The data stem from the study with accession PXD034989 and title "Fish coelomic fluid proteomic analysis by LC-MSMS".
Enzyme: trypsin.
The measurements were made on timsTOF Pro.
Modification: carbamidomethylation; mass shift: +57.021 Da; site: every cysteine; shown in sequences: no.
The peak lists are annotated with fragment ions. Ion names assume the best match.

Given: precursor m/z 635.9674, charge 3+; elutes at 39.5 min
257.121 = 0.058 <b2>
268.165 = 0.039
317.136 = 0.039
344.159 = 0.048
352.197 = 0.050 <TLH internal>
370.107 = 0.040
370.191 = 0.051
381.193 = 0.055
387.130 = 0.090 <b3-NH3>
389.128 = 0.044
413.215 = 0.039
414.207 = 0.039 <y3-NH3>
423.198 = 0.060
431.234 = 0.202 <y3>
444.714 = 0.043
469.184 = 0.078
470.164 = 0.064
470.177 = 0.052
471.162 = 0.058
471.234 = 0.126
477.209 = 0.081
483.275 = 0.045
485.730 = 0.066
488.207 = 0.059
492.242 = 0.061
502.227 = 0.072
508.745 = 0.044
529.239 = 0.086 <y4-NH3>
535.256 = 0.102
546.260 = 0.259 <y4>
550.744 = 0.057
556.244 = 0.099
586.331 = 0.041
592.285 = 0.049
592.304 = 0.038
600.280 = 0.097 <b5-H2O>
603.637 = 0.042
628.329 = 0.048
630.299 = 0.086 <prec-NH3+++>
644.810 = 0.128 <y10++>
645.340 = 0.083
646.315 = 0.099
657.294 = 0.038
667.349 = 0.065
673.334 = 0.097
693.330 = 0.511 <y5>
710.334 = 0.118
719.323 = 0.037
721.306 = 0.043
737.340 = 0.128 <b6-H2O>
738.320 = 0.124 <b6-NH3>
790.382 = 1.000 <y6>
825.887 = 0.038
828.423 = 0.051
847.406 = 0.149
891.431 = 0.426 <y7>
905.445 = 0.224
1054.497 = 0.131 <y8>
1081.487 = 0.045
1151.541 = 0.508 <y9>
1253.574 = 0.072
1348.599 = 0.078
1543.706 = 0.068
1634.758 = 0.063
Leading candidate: QQM[Oxidation]TLHPYTPFDQQR
Confidence in the match: very strong, 99%
Modified residues: oxidation on M3
Monoisotopic mass: 1904.8839 Da
Matched intensity: 56%
Neutral mass: 1904.880 Da